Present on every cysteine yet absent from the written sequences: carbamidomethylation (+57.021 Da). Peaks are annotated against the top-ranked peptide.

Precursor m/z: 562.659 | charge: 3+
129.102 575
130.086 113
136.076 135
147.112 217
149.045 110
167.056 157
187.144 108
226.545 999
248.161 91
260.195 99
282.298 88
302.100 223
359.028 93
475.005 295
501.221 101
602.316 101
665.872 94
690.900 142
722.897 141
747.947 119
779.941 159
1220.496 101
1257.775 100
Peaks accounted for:
147.112: y1
248.161: y2
665.872: y11++
722.897: y12++
129.102: y1-H2O
130.086: y1-NH3
690.900: y12-CH4SO++
Potential peptides:
1. KLNLPREELVVM[Oxidation]TK: 0.90
Formula: C74H132N20O22S
Bonds covered: 4 of 13
From protein: NADP-dependent oxidoreductase domain-containing protein (FOMPIDRAFT_1054845, S8EYW1)
Neutral mass: 1684.955 Da
Stretches of unproven order: K1-L2, L4-M12

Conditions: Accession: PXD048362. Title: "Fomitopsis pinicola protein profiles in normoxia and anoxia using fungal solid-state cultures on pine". The sample originates from Fomitopsis pinicola. enzyme=trypsin. Source instrument: Orbitrap Exploris 480.